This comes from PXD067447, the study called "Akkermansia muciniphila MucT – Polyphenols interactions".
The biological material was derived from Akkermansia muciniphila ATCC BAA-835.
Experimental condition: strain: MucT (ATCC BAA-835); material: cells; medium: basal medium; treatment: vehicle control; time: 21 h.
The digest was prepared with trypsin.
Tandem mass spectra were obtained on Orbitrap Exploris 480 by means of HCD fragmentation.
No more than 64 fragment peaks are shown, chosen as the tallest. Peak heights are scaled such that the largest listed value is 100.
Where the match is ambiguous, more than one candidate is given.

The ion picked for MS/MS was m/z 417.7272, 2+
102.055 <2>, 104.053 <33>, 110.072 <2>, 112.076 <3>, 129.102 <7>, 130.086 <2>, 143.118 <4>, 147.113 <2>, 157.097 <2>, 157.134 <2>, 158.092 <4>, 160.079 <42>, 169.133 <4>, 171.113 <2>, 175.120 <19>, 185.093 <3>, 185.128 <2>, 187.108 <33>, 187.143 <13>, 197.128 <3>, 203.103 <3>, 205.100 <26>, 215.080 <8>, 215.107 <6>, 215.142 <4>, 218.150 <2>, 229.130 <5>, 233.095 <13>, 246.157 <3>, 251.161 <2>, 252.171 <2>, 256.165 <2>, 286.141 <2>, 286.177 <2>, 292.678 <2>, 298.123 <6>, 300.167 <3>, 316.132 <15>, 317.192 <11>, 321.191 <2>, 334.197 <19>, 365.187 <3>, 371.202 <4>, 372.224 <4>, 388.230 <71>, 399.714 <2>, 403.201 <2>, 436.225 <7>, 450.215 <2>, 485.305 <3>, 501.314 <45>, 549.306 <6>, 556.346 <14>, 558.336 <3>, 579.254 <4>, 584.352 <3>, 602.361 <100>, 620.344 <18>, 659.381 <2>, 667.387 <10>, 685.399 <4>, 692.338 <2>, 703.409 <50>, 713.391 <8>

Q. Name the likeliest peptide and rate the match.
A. DVALAM[+15.9949]AK (0.90)

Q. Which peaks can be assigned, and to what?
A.
104.053 M immonium
129.102 y1-H2O
130.086 y1-NH3
147.113 y1
187.108 a2
218.150 y2
286.141 b3
365.187 y3
372.224 y4-CH4SO
436.225 y4
549.306 y5
556.346 y6-CH4SO
620.344 y6
Probably mixed in: AALEACTR/2 at m/z 417.71, with y1 175.120, b3 256.165, y4 450.215, y5 579.254, y6 692.338